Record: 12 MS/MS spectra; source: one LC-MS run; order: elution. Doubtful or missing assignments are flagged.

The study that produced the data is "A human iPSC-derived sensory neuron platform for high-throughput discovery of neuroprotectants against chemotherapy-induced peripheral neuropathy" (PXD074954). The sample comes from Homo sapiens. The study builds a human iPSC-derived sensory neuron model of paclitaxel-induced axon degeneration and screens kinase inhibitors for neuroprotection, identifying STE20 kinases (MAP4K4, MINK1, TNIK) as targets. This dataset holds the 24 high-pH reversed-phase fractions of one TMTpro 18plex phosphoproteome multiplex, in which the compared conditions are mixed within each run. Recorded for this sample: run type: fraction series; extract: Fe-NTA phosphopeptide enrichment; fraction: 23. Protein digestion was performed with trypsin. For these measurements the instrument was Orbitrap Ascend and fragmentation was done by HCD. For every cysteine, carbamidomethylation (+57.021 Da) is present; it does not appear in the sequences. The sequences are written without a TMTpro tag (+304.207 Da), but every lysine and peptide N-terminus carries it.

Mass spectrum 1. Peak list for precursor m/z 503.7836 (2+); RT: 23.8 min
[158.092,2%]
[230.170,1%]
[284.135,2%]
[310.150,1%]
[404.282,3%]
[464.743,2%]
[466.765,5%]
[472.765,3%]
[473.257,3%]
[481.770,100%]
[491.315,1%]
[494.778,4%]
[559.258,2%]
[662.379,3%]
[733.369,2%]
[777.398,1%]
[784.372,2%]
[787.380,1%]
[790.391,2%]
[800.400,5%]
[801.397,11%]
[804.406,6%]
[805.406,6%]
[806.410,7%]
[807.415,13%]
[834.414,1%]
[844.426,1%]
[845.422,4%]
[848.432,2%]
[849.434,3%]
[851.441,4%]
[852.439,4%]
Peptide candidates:
1. VSGNTS(-h2o)R (25%)
2. VSGNT(-h2o)SR (10%)
Annotation (top candidate): 404.282 (b1) | 491.315 (b2) | 662.379 (b4) | 158.092 (y1-NH3) | 494.778 (precursor-H2O^2+)

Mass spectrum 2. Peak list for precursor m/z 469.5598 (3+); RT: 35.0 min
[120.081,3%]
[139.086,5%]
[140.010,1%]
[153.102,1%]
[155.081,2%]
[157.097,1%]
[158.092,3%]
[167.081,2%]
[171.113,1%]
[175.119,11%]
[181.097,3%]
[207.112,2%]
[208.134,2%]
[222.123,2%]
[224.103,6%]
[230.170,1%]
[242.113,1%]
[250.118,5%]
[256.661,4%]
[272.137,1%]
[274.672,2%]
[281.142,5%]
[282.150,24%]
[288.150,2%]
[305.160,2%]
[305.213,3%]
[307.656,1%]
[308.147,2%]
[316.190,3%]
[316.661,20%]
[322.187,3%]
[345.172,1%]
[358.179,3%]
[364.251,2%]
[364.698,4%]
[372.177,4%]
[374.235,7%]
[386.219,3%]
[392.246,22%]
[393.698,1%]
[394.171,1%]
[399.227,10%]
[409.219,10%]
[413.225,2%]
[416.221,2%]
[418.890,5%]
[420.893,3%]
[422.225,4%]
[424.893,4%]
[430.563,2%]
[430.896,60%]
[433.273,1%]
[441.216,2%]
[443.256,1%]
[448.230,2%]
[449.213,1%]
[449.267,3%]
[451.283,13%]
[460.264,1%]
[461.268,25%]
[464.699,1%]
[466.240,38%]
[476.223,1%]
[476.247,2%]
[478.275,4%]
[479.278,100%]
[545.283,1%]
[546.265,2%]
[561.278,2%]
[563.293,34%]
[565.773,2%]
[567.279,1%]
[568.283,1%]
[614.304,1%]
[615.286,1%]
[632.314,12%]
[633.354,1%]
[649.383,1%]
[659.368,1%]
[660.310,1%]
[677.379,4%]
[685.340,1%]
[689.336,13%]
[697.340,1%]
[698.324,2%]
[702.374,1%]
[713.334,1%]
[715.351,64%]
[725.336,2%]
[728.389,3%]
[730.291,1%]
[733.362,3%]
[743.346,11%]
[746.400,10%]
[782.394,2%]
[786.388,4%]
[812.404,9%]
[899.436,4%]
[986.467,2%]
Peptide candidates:
1. SSPTS(ph)PGSFR (99%)
Annotation: 175.119 (y1) | 322.187 (y2) | 409.219 (y3) | 466.240 (y4) | 563.293 (y5) | 282.150 (y5^2+) | 730.291 (y6) | 464.699 (y8^2+) | 392.246 (b1) | 479.278 (b2) | 677.379 (b4) | 158.092 (y1-NH3) | 305.160 (y2-NH3) | 448.230 (y4-H2O) | 449.213 (y4-NH3) | 545.283 (y5-H2O) | 546.265 (y5-NH3) | 632.314 (y6-H3PO4) | 316.661 (y6-H3PO4^2+) | 733.362 (y7-H3PO4) | 461.268 (b2-H2O) | 659.368 (b4-H2O) | 746.400 (b5-H3PO4) | 364.251 (a1) | 451.283 (a2) | 649.383 (a4) | 155.081 (int. PG) | 224.103 (int. PGS-H2O) | 242.113 (int. PGS) | 120.081 (F immonium) | 305.213 (cleaved tag)

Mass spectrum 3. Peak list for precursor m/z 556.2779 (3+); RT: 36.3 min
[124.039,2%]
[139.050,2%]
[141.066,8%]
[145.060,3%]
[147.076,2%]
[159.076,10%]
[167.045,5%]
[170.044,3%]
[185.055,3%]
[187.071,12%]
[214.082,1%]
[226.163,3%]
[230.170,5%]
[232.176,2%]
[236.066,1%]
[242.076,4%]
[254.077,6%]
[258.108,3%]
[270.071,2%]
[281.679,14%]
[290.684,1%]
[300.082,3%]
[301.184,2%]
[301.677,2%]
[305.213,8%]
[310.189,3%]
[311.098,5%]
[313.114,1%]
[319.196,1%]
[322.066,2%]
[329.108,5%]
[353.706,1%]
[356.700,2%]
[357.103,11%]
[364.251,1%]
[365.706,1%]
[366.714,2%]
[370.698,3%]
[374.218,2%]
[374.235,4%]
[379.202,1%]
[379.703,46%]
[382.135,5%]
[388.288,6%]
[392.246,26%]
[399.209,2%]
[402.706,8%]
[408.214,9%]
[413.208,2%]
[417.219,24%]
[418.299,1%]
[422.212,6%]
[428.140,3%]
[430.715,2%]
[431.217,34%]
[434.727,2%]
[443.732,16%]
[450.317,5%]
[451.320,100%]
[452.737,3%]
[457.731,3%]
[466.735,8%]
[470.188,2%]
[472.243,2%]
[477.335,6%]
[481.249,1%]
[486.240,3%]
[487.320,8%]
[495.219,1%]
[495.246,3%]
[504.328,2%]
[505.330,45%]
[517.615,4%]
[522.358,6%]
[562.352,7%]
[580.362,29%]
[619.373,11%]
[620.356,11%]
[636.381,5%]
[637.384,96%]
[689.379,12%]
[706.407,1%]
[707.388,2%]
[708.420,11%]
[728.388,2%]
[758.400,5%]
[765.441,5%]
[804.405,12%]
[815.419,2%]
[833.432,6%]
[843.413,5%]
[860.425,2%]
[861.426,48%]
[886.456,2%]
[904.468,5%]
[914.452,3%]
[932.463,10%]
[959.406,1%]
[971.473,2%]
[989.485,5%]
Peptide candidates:
1. SLDS(ph)N(deam)GAGEK (90%)
Annotation: 451.320 (y1) | 226.163 (y1^2+) | 580.362 (y2) | 290.684 (y2^2+) | 637.384 (y3) | 319.196 (y3^2+) | 708.420 (y4) | 765.441 (y5) | 392.246 (b1) | 505.330 (b2) | 620.356 (b3) | 959.406 (b6) | 562.352 (y2-H2O) | 281.679 (y2-H2O^2+) | 619.373 (y3-H2O) | 310.189 (y3-H2O^2+) | 374.218 (y5-H2O^2+) | 487.320 (b2-H2O) | 689.379 (b4-H3PO4) | 804.405 (b5-H3PO4) | 861.426 (b6-H3PO4) | 932.463 (b7-H3PO4) | 989.485 (b8-H3PO4) | 364.251 (a1) | 477.335 (a2) | 159.076 (int. GE-CO) | 187.071 (int. GE) | 258.108 (int. AGE) | 305.213 (cleaved tag)

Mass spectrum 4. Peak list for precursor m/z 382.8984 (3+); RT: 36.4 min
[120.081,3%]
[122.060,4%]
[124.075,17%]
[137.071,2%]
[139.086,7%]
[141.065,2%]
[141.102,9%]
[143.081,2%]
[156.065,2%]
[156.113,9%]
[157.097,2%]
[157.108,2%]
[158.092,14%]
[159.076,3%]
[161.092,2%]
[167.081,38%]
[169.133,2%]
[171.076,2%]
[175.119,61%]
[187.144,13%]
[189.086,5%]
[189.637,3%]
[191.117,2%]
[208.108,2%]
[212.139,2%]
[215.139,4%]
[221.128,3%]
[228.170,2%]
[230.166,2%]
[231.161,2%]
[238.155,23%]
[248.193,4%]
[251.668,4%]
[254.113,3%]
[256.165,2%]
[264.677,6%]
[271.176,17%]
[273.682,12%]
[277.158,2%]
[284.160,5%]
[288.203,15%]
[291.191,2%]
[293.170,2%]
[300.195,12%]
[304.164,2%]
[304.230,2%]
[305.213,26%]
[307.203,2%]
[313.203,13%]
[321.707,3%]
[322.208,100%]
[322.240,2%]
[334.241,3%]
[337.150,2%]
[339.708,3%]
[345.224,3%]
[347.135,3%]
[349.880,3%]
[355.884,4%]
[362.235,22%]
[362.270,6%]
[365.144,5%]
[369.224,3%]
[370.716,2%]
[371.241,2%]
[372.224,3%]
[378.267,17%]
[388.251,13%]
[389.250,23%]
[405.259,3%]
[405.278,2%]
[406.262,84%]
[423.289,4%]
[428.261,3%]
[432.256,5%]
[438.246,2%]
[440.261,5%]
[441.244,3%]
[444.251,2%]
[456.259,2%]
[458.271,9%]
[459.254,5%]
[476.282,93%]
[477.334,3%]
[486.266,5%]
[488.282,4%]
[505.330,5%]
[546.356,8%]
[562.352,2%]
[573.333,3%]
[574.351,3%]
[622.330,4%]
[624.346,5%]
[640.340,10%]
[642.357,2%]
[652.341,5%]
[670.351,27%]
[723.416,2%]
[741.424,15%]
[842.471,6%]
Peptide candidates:
1. TVS(-h2o)PSTIR (85%)
Annotation: 175.119 (y1) | 288.203 (y2) | 389.250 (y3) | 476.282 (y4) | 573.333 (y5) | 642.357 (y6) | 741.424 (y7) | 406.262 (b1) | 505.330 (b2) | 574.351 (b3) | 157.108 (y1-H2O) | 158.092 (y1-NH3) | 271.176 (y2-NH3) | 371.241 (y3-H2O) | 372.224 (y3-NH3) | 458.271 (y4-H2O) | 459.254 (y4-NH3) | 624.346 (y6-H2O) | 723.416 (y7-H2O) | 378.267 (a1) | 477.334 (a2) | 546.356 (a3) | 139.086 (int. S(-h2o)P-CO) | 161.092 (int. ST-CO) | 167.081 (int. S(-h2o)P) | 171.076 (int. ST-H2O) | 187.144 (int. TI-CO) | 189.086 (int. ST) | 215.139 (int. TI) | 254.113 (int. S(-h2o)PS) | 305.213 (cleaved tag)

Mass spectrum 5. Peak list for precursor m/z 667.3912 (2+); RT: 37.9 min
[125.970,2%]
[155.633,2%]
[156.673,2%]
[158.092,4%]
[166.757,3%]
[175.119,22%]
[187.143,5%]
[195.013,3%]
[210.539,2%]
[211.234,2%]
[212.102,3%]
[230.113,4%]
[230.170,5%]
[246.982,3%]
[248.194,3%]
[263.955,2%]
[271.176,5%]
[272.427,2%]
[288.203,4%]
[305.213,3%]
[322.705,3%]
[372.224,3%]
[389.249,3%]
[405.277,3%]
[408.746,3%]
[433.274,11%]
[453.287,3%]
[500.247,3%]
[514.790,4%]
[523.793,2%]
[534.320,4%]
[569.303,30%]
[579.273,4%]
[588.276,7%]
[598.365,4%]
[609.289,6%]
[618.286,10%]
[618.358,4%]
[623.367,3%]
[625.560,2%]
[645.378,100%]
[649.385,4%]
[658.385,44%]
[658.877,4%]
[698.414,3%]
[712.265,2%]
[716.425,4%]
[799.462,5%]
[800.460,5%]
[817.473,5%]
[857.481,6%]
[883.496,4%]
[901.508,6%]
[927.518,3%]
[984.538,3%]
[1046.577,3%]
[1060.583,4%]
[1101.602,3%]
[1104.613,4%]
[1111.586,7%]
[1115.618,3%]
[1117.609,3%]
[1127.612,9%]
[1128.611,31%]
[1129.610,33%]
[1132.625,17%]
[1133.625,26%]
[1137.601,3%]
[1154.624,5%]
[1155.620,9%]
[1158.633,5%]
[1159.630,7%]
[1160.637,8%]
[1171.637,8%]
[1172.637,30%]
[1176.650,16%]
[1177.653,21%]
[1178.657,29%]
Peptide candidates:
1. QTS(-h2o)ITQTIR (85%)
Annotation: 175.119 (y1) | 288.203 (y2) | 389.249 (y3) | 618.358 (y5) | 800.460 (y7) | 901.508 (y8) | 433.274 (b1) | 534.320 (b2) | 716.425 (b4) | 817.473 (b5) | 1046.577 (b7) | 158.092 (y1-NH3) | 271.176 (y2-NH3) | 372.224 (y3-NH3) | 883.496 (y8-H2O) | 698.414 (b4-H2O) | 799.462 (b5-H2O) | 927.518 (b6-H2O) | 405.277 (a1) | 658.385 (precursor-H2O^2+) | 658.877 (precursor-NH3^2+) | 305.213 (cleaved tag)

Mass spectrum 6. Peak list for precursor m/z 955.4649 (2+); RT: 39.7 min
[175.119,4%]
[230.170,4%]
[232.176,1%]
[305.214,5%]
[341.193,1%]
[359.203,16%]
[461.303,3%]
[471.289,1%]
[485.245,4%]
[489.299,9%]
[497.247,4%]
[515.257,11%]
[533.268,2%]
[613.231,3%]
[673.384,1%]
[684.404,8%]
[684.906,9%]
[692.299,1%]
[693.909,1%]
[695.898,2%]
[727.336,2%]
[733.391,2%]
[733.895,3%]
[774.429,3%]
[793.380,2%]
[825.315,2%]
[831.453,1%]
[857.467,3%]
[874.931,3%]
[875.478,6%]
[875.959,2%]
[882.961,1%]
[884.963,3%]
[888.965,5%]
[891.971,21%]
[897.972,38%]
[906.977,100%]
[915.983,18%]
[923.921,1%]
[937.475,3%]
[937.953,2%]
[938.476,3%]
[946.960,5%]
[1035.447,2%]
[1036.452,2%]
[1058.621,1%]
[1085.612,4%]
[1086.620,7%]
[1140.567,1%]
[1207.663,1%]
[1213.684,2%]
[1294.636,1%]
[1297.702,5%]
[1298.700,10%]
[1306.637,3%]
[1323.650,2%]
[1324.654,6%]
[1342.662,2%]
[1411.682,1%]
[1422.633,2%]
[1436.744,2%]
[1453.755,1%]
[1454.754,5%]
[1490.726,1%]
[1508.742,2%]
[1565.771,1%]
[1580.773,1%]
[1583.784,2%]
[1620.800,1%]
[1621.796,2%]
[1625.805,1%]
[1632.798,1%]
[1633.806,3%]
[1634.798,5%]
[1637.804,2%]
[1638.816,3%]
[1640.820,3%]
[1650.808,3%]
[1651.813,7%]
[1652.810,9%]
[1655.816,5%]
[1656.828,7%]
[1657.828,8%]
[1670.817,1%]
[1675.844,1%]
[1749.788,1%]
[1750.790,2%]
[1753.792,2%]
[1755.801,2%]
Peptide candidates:
1. PSPSTTPLPDSS(ph)PSR (90%)
2. PSPSTTPLPDS(ph)SPSR (10%)
Annotation (top candidate): 175.119 (y1) | 359.203 (y3) | 613.231 (y5) | 825.315 (y7) | 1035.447 (y9) | 489.299 (b2) | 673.384 (b4) | 774.429 (b5) | 875.478 (b6) | 1085.612 (b8) | 1297.702 (b10) | 341.193 (y3-H2O) | 515.257 (y5-H3PO4) | 727.336 (y7-H3PO4) | 937.475 (y9-H3PO4) | 1323.650 (y13-H3PO4) | 471.289 (b2-H2O) | 857.467 (b6-H2O) | 1453.755 (b12-H3PO4) | 461.303 (a2) | 946.960 (precursor-NH3^2+) | 305.214 (cleaved tag) | 938.476 (y9-H3PO4 13C) | 1036.452 (y9 13C)

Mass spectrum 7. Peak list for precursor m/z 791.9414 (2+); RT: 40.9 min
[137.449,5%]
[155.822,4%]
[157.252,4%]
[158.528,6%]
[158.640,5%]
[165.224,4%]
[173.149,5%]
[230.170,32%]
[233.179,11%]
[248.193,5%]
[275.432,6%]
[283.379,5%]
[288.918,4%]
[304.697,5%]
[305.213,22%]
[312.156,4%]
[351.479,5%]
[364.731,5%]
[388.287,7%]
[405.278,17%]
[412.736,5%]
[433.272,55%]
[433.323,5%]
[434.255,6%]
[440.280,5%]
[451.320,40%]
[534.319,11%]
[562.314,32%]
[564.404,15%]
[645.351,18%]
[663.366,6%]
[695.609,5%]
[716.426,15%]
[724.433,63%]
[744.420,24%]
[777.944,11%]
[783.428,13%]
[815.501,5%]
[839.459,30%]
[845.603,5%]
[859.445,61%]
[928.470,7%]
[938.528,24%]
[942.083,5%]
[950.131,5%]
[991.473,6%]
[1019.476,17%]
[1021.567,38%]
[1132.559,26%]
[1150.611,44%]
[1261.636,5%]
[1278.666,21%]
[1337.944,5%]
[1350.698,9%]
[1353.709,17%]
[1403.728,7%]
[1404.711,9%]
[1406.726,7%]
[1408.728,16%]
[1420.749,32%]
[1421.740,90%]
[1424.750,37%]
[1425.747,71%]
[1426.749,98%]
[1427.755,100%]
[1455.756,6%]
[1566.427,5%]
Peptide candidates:
1. QET(-h2o)VDCLK (90%)
Annotation: 451.320 (y1) | 564.404 (y2) | 724.433 (y3) | 839.459 (y4) | 938.528 (y5) | 1021.567 (y6) | 1150.611 (y7) | 433.272 (b1) | 562.314 (b2) | 645.351 (b3) | 744.420 (b4) | 859.445 (b5) | 1019.476 (b6) | 1132.559 (b7) | 405.278 (a1) | 534.319 (a2) | 716.426 (a4) | 783.428 (precursor-NH3^2+) | 312.156 (int. ET(-h2o)V) | 305.213 (cleaved tag)

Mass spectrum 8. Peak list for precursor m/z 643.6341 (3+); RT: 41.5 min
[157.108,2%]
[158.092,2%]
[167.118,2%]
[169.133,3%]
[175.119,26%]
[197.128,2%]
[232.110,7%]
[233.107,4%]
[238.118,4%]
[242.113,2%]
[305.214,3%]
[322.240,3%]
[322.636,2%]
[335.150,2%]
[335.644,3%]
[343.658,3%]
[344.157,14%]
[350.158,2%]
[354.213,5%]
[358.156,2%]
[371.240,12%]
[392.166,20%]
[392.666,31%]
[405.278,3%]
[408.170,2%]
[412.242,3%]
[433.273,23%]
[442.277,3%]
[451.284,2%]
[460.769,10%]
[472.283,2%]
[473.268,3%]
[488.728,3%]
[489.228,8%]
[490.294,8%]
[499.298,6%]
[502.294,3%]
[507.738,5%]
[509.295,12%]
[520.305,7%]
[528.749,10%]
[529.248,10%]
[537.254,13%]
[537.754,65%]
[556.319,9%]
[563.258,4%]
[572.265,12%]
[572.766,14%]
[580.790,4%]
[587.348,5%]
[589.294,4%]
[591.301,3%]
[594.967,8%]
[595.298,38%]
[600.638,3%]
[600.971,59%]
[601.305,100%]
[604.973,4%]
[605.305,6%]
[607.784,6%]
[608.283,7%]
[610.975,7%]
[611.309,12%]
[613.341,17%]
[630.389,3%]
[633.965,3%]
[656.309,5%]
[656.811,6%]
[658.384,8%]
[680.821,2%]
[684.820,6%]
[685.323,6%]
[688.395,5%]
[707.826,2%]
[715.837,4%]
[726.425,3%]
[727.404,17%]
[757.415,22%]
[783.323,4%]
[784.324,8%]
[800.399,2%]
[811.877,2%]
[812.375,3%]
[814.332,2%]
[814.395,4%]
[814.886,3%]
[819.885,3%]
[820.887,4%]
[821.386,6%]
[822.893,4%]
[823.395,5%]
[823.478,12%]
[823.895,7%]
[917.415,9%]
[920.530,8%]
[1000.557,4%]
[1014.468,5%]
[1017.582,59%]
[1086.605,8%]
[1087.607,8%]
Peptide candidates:
1. QENQM(ox)WNREGCR selected as M+1 (25%)
Annotation: 175.119 (y1) | 335.150 (y2) | 392.166 (y3) | 489.228 (y7^2+) | 433.273 (b1) | 157.108 (y1-H2O) | 158.092 (y1-NH3) | 405.278 (a1) | 305.214 (cleaved tag)

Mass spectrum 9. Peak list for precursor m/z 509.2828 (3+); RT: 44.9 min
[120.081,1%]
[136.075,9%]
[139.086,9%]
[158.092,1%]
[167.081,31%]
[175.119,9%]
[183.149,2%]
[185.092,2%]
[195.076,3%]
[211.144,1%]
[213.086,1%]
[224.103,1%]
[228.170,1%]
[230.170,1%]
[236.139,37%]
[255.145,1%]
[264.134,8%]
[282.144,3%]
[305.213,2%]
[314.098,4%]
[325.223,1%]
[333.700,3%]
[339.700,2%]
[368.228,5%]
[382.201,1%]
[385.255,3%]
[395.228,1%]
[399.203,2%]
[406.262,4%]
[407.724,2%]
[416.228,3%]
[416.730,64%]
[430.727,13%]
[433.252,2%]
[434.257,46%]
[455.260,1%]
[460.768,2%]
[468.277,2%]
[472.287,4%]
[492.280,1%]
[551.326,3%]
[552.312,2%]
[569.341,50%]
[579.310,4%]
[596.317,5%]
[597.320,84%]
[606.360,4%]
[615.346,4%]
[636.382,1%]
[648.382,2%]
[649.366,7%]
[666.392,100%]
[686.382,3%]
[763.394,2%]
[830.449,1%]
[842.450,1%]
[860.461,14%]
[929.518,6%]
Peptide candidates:
1. EYPS(-h2o)PPPSPLR (85%)
Annotation: 175.119 (y1) | 385.255 (y3) | 472.287 (y4) | 569.341 (y5) | 666.392 (y6) | 333.700 (y6^2+) | 929.518 (y9) | 434.257 (b1) | 597.320 (b2) | 763.394 (b4) | 158.092 (y1-NH3) | 368.228 (y3-NH3) | 455.260 (y4-NH3) | 551.326 (y5-H2O) | 552.312 (y5-NH3) | 648.382 (y6-H2O) | 649.366 (y6-NH3) | 579.310 (b2-H2O) | 406.262 (a1) | 139.086 (int. PS(-h2o)-CO) | 167.081 (int. PS(-h2o)) | 183.149 (int. PL-CO) | 185.092 (int. PS) | 211.144 (int. PL) | 264.134 (int. PS(-h2o)P) | 282.144 (int. PPS) | 395.228 (int. PSPL) | 492.280 (int. PPSPL) | 136.075 (Y immonium) | 305.213 (cleaved tag)

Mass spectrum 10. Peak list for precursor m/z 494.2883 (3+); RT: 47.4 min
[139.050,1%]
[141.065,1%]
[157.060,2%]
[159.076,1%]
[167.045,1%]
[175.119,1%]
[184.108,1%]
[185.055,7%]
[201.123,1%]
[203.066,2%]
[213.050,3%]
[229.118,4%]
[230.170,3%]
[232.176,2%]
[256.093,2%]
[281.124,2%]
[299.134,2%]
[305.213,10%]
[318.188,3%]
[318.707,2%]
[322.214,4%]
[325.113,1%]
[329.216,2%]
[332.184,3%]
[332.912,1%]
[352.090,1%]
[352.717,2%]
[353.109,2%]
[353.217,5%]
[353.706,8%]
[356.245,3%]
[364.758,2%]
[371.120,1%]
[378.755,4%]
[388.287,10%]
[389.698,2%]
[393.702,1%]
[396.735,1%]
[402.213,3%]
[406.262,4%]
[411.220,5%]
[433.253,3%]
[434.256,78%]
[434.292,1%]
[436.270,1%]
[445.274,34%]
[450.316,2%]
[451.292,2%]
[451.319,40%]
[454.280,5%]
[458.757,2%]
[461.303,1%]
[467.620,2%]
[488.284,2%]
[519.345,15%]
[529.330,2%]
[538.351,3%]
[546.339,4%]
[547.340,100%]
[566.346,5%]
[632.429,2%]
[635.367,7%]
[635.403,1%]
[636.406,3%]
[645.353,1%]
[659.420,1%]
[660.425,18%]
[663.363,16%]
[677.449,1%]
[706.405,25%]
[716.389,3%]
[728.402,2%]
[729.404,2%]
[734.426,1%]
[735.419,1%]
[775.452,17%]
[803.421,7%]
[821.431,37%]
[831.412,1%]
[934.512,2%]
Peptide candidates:
1. EIIDAS(-h2o)DK (90%)
Annotation: 451.319 (y1) | 566.346 (y2) | 635.367 (y3) | 318.188 (y3^2+) | 706.405 (y4) | 353.706 (y4^2+) | 821.431 (y5) | 411.220 (y5^2+) | 934.512 (y6) | 434.256 (b1) | 547.340 (b2) | 660.425 (b3) | 775.452 (b4) | 434.292 (y1-NH3) | 803.421 (y5-H2O) | 402.213 (y5-H2O^2+) | 458.757 (y6-H2O^2+) | 529.330 (b2-H2O) | 406.262 (a1) | 519.345 (a2) | 632.429 (a3) | 488.284 (precursor-H2O^3+) | 141.065 (int. AS(-h2o)) | 157.060 (int. S(-h2o)D-CO) | 167.045 (int. S(-h2o)D-H2O) | 185.055 (int. S(-h2o)D) | 201.123 (int. ID-CO) | 229.118 (int. ID) | 256.093 (int. DAS(-h2o)) | 371.120 (int. DAS(-h2o)D) | 305.213 (cleaved tag)

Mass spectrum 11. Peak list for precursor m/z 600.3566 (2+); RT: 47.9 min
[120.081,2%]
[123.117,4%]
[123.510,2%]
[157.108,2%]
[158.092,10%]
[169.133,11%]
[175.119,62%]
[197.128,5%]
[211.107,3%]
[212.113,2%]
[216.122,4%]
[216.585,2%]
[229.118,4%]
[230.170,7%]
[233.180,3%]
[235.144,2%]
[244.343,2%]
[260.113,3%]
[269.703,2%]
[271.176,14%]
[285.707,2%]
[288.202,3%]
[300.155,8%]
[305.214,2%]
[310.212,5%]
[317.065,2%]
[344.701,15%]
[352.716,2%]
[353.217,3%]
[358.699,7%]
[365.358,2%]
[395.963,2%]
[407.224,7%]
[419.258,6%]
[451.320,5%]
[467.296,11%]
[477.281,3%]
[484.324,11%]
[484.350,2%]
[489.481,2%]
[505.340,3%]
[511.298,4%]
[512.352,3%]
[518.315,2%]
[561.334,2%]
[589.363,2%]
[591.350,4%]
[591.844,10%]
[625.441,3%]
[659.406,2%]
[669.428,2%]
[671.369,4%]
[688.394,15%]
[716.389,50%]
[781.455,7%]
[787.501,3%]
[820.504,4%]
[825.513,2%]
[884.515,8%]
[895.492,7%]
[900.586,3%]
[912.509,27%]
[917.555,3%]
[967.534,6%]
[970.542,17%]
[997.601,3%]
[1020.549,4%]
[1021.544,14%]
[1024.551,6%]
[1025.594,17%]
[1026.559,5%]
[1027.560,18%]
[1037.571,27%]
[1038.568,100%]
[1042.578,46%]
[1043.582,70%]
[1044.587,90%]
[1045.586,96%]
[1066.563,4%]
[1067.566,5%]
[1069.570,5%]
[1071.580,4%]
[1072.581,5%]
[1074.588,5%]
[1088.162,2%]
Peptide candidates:
1. NDS(-h2o)LPVLR (85%)
2. ND(-h2o)SLPVLR (5%)
Annotation (top candidate): 175.119 (y1) | 288.202 (y2) | 484.324 (y4) | 781.455 (y7) | 419.258 (b1) | 716.389 (b4) | 912.509 (b6) | 1025.594 (b7) | 157.108 (y1-H2O) | 158.092 (y1-NH3) | 271.176 (y2-NH3) | 467.296 (y4-NH3) | 688.394 (a4) | 884.515 (a6) | 997.601 (a7) | 591.350 (precursor-H2O^2+) | 591.844 (precursor-NH3^2+) | 310.212 (int. LPV) | 305.214 (cleaved tag)

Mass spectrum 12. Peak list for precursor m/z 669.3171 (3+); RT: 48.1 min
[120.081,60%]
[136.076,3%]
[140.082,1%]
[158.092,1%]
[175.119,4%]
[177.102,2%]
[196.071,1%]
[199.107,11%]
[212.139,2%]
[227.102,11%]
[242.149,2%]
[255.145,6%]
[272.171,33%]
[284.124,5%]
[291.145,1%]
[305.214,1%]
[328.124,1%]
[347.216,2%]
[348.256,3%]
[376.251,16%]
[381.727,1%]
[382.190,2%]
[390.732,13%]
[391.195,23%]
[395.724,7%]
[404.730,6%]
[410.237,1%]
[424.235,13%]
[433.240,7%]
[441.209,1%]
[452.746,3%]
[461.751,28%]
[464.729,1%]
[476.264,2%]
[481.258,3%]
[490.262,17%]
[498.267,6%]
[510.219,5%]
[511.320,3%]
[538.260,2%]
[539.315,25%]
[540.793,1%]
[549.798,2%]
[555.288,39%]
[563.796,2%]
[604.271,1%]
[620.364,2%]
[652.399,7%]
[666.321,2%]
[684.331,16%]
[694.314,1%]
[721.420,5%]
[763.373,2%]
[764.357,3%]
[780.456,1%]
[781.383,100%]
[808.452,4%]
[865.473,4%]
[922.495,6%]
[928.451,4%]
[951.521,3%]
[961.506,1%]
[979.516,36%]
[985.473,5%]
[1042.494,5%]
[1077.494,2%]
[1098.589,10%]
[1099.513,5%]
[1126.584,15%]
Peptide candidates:
1. AYLS(ph)SGGGFPEGPEPR selected as M+1 (75%)
2. AYLSS(ph)GGGFPEGPEPR selected as M+1 (20%)
Annotation (top candidate): 175.119 (y1) | 272.171 (y2) | 498.267 (y4) | 555.288 (y5) | 684.331 (y6) | 781.383 (y7) | 391.195 (y7^2+) | 928.451 (y8) | 464.729 (y8^2+) | 985.473 (y9) | 1042.494 (y10) | 1099.513 (y11) | 376.251 (b1) | 539.315 (b2) | 652.399 (b3) | 1077.494 (b8) | 158.092 (y1-NH3) | 255.145 (y2-NH3) | 538.260 (y5-NH3) | 666.321 (y6-H2O) | 763.373 (y7-H2O) | 764.357 (y7-NH3) | 382.190 (y7-H2O^2+) | 721.420 (b4-H3PO4) | 808.452 (b5-H3PO4) | 865.473 (b6-H3PO4) | 922.495 (b7-H3PO4) | 979.516 (b8-H3PO4) | 1126.584 (b9-H3PO4) | 348.256 (a1) | 511.320 (a2) | 199.107 (int. PE-CO) | 227.102 (int. PE) | 284.124 (int. PEG) | 510.219 (int. PEGPE) | 120.081 (F immonium) | 136.076 (Y immonium) | 305.214 (cleaved tag)